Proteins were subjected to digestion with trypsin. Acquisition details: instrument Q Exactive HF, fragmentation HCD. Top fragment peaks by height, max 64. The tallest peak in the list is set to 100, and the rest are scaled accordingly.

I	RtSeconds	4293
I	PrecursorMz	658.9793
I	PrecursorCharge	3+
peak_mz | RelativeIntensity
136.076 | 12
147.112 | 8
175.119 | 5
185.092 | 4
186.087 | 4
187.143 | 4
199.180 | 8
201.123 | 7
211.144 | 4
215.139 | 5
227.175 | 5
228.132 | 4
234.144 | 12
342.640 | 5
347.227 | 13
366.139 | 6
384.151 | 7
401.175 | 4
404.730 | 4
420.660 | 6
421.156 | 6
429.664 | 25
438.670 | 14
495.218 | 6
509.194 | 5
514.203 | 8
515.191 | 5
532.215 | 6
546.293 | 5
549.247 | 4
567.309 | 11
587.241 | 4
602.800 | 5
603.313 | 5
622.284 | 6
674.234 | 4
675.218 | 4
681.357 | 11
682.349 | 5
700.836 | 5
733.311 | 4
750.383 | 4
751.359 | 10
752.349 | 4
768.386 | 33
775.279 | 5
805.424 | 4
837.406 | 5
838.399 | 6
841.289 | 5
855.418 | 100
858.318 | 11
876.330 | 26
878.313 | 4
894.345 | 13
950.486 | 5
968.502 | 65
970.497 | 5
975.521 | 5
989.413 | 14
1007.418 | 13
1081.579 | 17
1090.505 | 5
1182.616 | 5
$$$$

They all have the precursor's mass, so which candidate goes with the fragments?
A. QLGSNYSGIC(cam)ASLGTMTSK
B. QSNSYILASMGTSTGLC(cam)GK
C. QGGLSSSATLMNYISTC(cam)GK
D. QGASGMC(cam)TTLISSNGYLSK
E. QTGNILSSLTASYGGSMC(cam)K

(D)
Matched fragment ions of the b and y series: 2 for A, 1 for B, 2 for C, 15 for D and 2 for E.

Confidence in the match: high, 99%
Fragment annotation:
ion	m/z
y1	147.112
y2	234.144
y3	347.227
y5	567.309
y6	681.357
y7	768.386
y8	855.418
y9	968.502
y10	1081.579
y11	1182.616
b2	186.087
b5	401.175
b6	532.215
b9	894.345
b10	1007.418
y7-18	750.383
y7-17	751.359
y8-18	837.406
y8-17	838.399
y9-18	950.486
b5-17	384.151
b6-18	514.203
b6-17	515.191
b7-18	674.234
b7-17	675.218
b8-18	775.279
b9-18	876.330
b10-18	989.413
internal-TL-28	187.143
internal-LI-28	199.180
internal-IS	201.123
internal-TL	215.139
internal-LI	227.175
imm Y	136.076